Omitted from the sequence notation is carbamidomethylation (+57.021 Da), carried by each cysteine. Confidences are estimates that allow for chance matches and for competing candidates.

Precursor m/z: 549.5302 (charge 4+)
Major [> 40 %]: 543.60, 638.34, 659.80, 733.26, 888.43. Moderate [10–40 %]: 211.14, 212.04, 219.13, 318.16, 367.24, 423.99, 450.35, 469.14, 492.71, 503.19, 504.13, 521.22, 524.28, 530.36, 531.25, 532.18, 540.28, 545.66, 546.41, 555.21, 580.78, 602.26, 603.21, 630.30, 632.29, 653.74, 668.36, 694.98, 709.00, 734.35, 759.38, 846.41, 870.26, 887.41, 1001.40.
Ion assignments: 219.13 -> b2, 367.24 -> y6^2, 423.99 -> y7^2, 503.19 -> y4, 530.36 -> y13^3, 602.26 -> b11^2, 632.29 -> y5, 659.80 -> y17^3, 709.00 -> y18^3, 733.26 -> y6, 734.35 -> y6 iso1, 846.41 -> y7
Best hit: AFGMTVHVFDPFLTEERAK
Assignment confidence: 99%
Alternatives: none close
PTMs: none
Calculated monoisotopic mass: 2194.0881 Da
Matched intensity: 29%
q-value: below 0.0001
Neutral mass: 2194.092 Da
Order not shown by the fragments: G3-V6, H7-P11, E16-K19

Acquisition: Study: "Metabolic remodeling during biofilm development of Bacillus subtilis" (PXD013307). Species of origin: Bacillus subtilis subsp. subtilis NCIB 3610 = ATCC 6051 = DSM 10. Recorded for this sample: strain: NCIB 3610; material: pellicle biofilm cells; time: 28 h. Digestion of the proteins employed trypsin. Fragmentation was carried out by HCD. Fragment tolerance: 0.5 m/z.